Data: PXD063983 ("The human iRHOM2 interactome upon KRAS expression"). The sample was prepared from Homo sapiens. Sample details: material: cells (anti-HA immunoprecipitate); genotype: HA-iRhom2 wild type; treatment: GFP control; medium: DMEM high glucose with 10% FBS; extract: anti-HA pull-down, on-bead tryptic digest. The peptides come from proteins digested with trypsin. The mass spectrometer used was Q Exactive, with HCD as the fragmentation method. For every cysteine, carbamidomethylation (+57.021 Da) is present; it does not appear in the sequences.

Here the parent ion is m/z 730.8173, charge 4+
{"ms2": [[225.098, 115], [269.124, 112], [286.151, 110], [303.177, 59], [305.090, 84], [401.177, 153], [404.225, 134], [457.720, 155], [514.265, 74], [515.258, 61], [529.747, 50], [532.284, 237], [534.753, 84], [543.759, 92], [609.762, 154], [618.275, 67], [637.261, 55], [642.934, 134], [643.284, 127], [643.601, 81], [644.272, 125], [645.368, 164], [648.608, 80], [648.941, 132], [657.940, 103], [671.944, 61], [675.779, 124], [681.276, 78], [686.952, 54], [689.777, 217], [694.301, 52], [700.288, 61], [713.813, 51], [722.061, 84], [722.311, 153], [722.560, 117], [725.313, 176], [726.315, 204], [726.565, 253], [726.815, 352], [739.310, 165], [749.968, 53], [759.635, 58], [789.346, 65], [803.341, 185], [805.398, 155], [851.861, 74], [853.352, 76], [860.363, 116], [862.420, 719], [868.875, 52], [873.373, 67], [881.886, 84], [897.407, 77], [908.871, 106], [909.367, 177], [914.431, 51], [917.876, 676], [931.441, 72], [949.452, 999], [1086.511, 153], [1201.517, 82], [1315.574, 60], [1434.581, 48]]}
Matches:
- ERDLERDSGCCVQNDHSGCIQTQR: 99%
Elemental formula: C111H182N42O45S3; Matched intensity: 74%; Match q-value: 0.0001; Taxon: Homo sapiens; Observed mass: 2919.240 Da
Explained peaks: y8 = 949.452, y7 = 862.420, b15²⁺ = 917.876, precursor-NH3⁴⁺+i = 726.815, precursor-NH3⁴⁺ = 726.565, y4 = 532.284, b11²⁺ = 689.777, precursor-H2O⁴⁺ = 726.315, b13²⁺ = 803.341, b15-NH3²⁺ = 909.367, b12²⁺ = 739.310, y5 = 645.368, b7²⁺ = 457.720, y6 = 805.398, b10²⁺ = 609.762, b3 = 401.177, y9 = 1086.511, y3 = 404.225, b14²⁺ = 860.363, int(HS) = 225.098, b2-NH3 = 269.124, b2 = 286.151, b15-H2O²⁺ = 908.871, b16³⁺ = 657.940, y9²⁺ = 543.759, y9-H2O²⁺ = 534.753, int(SGC) = 305.090, b7-NH3 = 897.407, b4 = 514.265, y8-H2O = 931.441, y4-NH3 = 515.258, y11 = 1315.574, y2 = 303.177, b17³⁺ = 686.952, y12-NH3²⁺ = 713.813, b7 = 914.431, b9²⁺ = 529.747